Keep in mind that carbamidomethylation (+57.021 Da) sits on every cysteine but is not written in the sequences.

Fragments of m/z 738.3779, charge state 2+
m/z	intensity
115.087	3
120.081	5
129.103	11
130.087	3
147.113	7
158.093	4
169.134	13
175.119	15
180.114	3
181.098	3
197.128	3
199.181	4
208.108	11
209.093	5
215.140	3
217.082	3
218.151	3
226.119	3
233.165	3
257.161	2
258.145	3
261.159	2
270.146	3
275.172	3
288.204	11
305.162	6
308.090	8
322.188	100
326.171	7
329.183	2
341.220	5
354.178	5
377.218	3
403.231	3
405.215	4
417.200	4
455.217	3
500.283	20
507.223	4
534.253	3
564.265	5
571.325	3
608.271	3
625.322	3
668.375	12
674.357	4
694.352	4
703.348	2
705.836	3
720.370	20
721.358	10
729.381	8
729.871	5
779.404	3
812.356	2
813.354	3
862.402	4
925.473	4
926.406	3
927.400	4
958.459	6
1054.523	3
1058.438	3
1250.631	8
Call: QPPVEEQPAPQQK - 99%
PTMs: none; Formula: C64H102N18O22; Theoretical neutral mass: 1474.7416 Da; Error: -0.2 ppm; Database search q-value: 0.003; Source protein: Synapsin-1 (syn2b, A0A0R4IJU5); Species: Danio rerio; Precursor neutral mass: 1474.741 Da; Cleavage: one end was not made by the enzyme; Order taken from the database: P3-V4, E6-Q7
Identified fragments: 147.113: y_1+, 275.172: y_2+, 403.231: y_3+, 500.283: y_4+, 571.325: y_5+, 668.375: y_6+, 925.473: y_8+, 1054.523: y_9+, 1250.631: y_11+, 674.357: y_12++, 226.119: b_2+, 129.103: y_1-H2O+, 130.087: y_1-NH3+, 257.161: y_2-H2O+, 258.145: y_2-NH3+, 779.404: y_7-NH3+, 208.108: b_2-H2O+, 209.093: b_2-NH3+, 305.162: b_3-H2O+, 405.215: b_4-NH3+, 534.253: b_5-NH3+, 958.459: b_9-H2O+, 729.381: p-H2O++, 729.871: p-NH3++, 326.171: int(PVE), 354.178: int(PQQ), 455.217: int(PVEE)

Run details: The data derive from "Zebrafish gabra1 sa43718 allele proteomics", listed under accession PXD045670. The specimen is from Danio rerio. Sample details: material: whole brain homogenate. For digestion, trypsin was used. Data acquired on Q Exactive.